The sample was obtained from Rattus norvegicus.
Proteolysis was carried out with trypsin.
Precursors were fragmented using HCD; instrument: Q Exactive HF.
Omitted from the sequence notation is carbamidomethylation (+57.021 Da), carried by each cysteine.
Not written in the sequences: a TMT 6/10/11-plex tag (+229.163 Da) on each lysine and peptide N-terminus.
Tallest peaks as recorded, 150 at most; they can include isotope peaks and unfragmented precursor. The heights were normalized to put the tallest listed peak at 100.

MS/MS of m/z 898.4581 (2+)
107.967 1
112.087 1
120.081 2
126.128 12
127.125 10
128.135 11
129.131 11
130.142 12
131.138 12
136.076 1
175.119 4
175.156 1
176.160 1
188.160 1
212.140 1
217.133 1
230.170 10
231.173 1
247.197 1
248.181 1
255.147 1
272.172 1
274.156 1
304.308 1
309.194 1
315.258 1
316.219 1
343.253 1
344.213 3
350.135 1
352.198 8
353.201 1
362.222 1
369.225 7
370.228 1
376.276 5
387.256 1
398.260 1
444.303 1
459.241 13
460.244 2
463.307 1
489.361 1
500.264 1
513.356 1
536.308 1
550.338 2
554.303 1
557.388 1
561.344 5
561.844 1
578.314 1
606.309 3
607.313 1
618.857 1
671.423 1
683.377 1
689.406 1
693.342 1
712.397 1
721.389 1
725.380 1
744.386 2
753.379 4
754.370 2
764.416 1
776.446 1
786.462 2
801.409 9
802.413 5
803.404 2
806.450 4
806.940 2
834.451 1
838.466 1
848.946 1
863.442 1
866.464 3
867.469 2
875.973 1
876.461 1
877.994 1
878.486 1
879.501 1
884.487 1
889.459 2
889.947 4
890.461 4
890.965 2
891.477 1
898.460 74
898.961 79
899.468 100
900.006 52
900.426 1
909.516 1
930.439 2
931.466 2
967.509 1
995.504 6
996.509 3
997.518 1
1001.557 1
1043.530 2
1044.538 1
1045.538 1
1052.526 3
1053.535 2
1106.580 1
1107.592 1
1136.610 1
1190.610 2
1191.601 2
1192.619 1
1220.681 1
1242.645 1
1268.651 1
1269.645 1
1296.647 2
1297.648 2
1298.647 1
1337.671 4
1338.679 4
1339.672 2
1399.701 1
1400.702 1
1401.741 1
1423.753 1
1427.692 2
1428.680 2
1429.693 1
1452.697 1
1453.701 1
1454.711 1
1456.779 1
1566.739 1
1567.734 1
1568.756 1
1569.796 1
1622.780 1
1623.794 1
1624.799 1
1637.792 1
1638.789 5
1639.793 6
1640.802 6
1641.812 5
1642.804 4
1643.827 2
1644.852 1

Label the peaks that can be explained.
175.119 -> y1, 272.172 -> y2, 369.225 -> y3, 500.264 -> y4, 744.386 -> y6, 801.409 -> y7, 1043.530 -> y9, 1190.610 -> y10, 1337.671 -> y11, 1452.697 -> y12, 344.213 -> b1, 459.241 -> b2, 606.309 -> b3, 753.379 -> b4, 866.464 -> b5, 995.504 -> b6, 1052.526 -> b7, 1296.647 -> b9, 1427.692 -> b10, 255.147 -> y2-NH3, 352.198 -> y3-NH3, 316.219 -> a1, 578.314 -> a3, 725.380 -> a4, 838.466 -> a5, 967.509 -> a6, 1268.651 -> a9, 1399.701 -> a10, 889.459 -> p-H2O^2+, 889.947 -> p-NH3^2+, 898.460 -> p^2+, 112.087 -> imm. R-NH3, 120.081 -> imm. F, 230.170 -> whole tag, 126.128 -> reporter ion, 127.125 -> reporter ion, 128.135 -> reporter ion, 129.131 -> reporter ion, 130.142 -> reporter ion, 131.138 -> reporter ion, 231.173 -> whole tag 13C, 353.201 -> y3-NH3 13C, 370.228 -> y3 13C, 460.244 -> b2 13C, 607.313 -> b3 13C, 802.413 -> y7 13C, 867.469 -> b5 13C, 898.961 -> p^2+ 13C, 899.468 -> p^2+ 13C2, 996.509 -> b6 13C, 997.518 -> b6 13C2, 1044.538 -> y9 13C, 1045.538 -> y9 13C2, 1053.535 -> b7 13C, 1269.645 -> a9 13C, 1297.648 -> b9 13C, 1298.647 -> b9 13C2, 1338.679 -> y11 13C, 1339.672 -> y11 13C2, 1400.702 -> a10 13C, 1453.701 -> y12 13C, 1454.711 -> y12 13C2

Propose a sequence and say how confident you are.
NDFFLEGPFMPPR [0.99]

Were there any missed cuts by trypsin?
No missed sites.

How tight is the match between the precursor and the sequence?
The m/z should be 898.4556 in theory, so the error is +2.8 ppm.

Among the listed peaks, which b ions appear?
b1, b2, b3, b4, b5, b6, b7, b9 and b10.